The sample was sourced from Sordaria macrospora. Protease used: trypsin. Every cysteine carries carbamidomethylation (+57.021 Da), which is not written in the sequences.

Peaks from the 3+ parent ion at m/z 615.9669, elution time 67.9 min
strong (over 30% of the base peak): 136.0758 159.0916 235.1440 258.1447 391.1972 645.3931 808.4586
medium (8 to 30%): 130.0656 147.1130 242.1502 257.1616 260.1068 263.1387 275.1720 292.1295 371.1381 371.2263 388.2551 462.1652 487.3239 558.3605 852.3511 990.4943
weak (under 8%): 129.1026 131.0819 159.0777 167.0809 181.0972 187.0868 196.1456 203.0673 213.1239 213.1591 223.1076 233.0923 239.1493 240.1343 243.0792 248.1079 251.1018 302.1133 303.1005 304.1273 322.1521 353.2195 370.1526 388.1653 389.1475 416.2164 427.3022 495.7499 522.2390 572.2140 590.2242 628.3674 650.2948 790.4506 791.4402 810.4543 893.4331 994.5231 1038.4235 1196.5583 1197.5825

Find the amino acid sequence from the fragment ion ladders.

The 3+ precursor at m/z 615.9669 corresponds to a neutral mass of 1844.879 Da.

From the C-terminus, the y series, with water plus one proton (19.018) as its origin:
y1 147.1130: +128.0952 = K
y2 275.1720: +128.0590 = Q
y3 388.2551: +113.0831 = L/I
y4 487.3239: +99.0688 = V
y5 558.3605: +71.0366 = A
y6 645.3931: +87.0326 = S
y7 808.4586: +163.0655 = Y
y8 994.5231: +186.0645 = W
Gap between the last y ion and the whole peptide (MH+): 851.36 = a gap, not read here

b series from the N-terminal end, starting value H+ (1.007):
b2 263.1387: +262.1314 = possibly V + Y (order not shown)
b3 391.1972: +128.0585 = Q
b4 522.2390: +131.0418 = M
b5 650.2948: +128.0558 = Q
b7 852.3511: +202.0563 = possibly D + S (order not shown)
b8 1038.4235: +186.0724 = W

These singly charged ions give only part of the sequence: [262.1314 Da]QMQ[202.0563 Da]WYSAVLQK. Leu and Ile weigh the same, so both are written L.

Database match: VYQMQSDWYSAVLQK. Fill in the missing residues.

VY weighs 262.132, for the gap of 262.1314.
SD weighs 202.059, for the gap of 202.0563.
Whole peptide: calculated 1844.877 Da, measured 1844.879.

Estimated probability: 99%
Marked peaks: y1-H2O (129.1026); int SA-CO (131.0819); immonium Y (136.0758); y1 (147.1130); int SA (159.0777); immonium W (159.0916); int SD (203.0673); int VL (213.1591); int YS-CO (223.1076); int YS-H2O (233.0923); a2 (235.1440); int LQ (242.1502); int YS (251.1018); y2-H2O (257.1616); y2-NH3 (258.1447); int QM (260.1068); b2 (263.1387); y2 (275.1720); int YQ (292.1295); int DW (302.1133); y3-NH3 (371.2263); int QMQ (388.1653); y3 (388.2551); int SDW (389.1475); b3 (391.1972); int MQSD (462.1652); y4 (487.3239); b4 (522.2390); y5 (558.3605); y6-NH3 (628.3674); y6 (645.3931); b5 (650.2948); y7-H2O (790.4506); y7 (808.4586); b7 (852.3511); y8 (994.5231); b8 (1038.4235)